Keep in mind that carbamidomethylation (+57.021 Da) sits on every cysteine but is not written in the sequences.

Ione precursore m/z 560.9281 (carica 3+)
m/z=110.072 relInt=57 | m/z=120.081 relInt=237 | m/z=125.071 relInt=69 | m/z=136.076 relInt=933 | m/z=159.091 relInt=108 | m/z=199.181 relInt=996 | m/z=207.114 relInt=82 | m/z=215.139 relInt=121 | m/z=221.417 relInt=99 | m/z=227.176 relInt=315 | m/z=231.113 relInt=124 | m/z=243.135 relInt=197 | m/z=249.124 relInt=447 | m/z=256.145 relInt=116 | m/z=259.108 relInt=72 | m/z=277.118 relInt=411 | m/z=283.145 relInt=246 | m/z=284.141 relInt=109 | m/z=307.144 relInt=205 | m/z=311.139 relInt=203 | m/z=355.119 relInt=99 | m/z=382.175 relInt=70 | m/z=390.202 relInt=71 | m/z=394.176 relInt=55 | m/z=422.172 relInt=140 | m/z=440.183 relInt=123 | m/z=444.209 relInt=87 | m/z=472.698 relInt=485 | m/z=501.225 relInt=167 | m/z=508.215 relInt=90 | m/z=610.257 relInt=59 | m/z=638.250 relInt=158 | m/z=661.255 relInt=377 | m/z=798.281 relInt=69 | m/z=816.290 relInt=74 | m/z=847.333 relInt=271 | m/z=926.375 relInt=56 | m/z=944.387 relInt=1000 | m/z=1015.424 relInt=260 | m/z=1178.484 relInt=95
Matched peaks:
307.144,y2
501.225,y4
661.255,y5
847.333,y6
944.387,y7
472.698,y7 2+
1015.424,y8
508.215,y8 2+
1178.484,y9
227.176,b2
199.181,a2
215.139,int LE-CO
243.135,int LE
249.124,int EF-CO
256.145,int PW-CO
259.108,int EF-H2O
277.118,int EF
283.145,int FY-CO
284.141,int PW
311.139,int FY
355.119,int CGH
382.175,int FYA
390.202,int LEF
422.172,int EFY-H2O
440.183,int EFY
638.250,int PWCGH
798.281,int PWCGHC
110.072,imm. H
120.081,imm. F
136.076,imm. Y
159.091,imm. W
Match: LLEFYAPWCGHCK (confidence 50%); LIEFYAPWCGHCK (confidence 50%)
Precursor neutral mass: 1679.762 Da

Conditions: Species: Homo sapiens. Sample details: material: liver tissue; method: LC-MS/MS, Q Exactive HF. Which fragmentation method? HCD.